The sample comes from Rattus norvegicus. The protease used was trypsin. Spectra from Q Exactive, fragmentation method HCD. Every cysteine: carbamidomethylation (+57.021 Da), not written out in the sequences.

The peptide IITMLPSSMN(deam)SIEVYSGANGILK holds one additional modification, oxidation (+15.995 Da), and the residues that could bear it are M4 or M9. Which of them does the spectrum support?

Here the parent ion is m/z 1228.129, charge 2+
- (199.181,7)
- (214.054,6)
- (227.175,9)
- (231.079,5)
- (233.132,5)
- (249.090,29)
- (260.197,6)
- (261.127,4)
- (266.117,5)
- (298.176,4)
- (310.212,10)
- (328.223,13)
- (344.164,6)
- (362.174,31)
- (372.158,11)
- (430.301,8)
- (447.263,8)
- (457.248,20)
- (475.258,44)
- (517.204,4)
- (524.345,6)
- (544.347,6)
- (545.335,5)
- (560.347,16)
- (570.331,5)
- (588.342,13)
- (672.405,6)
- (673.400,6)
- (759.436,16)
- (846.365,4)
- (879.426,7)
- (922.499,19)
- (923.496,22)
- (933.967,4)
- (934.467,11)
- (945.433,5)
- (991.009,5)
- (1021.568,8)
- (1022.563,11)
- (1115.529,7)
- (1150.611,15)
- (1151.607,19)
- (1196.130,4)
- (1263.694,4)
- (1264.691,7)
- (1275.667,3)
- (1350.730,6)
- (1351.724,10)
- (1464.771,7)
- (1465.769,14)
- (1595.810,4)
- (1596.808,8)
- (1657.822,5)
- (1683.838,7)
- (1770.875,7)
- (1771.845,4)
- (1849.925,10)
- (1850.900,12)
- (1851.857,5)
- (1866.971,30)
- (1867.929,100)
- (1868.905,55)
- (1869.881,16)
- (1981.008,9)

There is a fit between b4 at 475.258, b5 at 588.342 and y18 at 1867.929 and M4, and none between b4 at 475.258, b5 at 588.342 and y18 at 1867.929 and M9. It is on M4, making the peptide IITM(ox)LPSSMN(deam)SIEVYSGANGILK.

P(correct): 0.90
Interpreted peaks: 199.181 a2, 227.175 b2, 231.079 internal-TM(ox)-H2O, 233.132 internal-M(ox)L-CO, 249.090 internal-TM(ox), 260.197 y2, 261.127 internal-M(ox)L, 298.176 internal-LPS, 310.212 b3-H2O, 328.223 b3, 344.164 internal-ITM(ox)-H2O, 362.174 internal-ITM(ox), 430.301 y4, 447.263 a4, 457.248 b4-H2O, 475.258 b4, 524.345 b5-CH4SO, 544.347 y5, 560.347 a5, 570.331 b5-H2O, 588.342 b5, 672.405 y7, 759.436 y8, 922.499 y9, 923.496 y9 iso1, 934.467 y18++, 991.009 y19++, 1021.568 y10, 1150.611 y11, 1151.607 y11 iso1, 1196.130 precursor-CH4SO++, 1263.694 y12, 1350.730 y13, 1465.769 y14, 1596.808 y15, 1683.838 y16, 1770.875 y17, 1850.900 y18-NH3, 1867.929 y18, 1981.008 y19